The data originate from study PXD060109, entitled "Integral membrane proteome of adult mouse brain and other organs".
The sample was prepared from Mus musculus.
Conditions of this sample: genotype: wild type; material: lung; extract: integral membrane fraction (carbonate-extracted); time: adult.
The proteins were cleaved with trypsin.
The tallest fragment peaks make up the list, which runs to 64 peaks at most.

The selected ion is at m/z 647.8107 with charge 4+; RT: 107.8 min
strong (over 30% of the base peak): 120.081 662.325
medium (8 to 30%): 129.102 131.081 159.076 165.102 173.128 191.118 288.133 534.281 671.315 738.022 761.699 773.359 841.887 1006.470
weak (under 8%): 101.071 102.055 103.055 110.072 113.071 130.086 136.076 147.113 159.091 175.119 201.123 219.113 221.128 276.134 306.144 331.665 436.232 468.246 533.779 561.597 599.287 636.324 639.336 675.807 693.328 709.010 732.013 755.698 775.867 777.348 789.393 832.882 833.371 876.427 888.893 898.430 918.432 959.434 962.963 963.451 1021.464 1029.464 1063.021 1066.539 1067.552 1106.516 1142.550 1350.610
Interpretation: GTFASLSELHC[Carbamidomethyl]DKLH[Oxidation]VDPENFR - 0.90
PTMs: carbamidomethylation on C11 and oxidation on H15; Theoretical neutral mass: 2587.2125 Da; Explained intensity: 74%; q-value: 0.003; Residues the ladder does not order: G1-T2, C11-K13, P18-E19, N20-F21
Peak assignments: y1 (175.12), y3 (436.23), y5 (662.33), y5++ (331.67), y6 (777.35), y7 (876.43), y8 (1029.46), y9 (1142.55), y12++ (773.36), y13++ (841.89), y13+++ (561.60), y14++ (898.43), y14+++ (599.29), y15++ (962.96), y16++ (1006.47), y16+++ (671.32), y17++ (1063.02), y17+++ (709.01), y18++ (1106.52), y18+++ (738.02), y19+++ (761.70), b2 (159.08), b3 (306.14), y13-H2O++ (832.88), y13-NH3++ (833.37), b3-H2O (288.13), a2 (131.08), internal SL-CO (173.13), internal FA-CO (191.12), internal SL (201.12), internal FA (219.11), immonium E (102.06), immonium H (110.07), immonium F (120.08)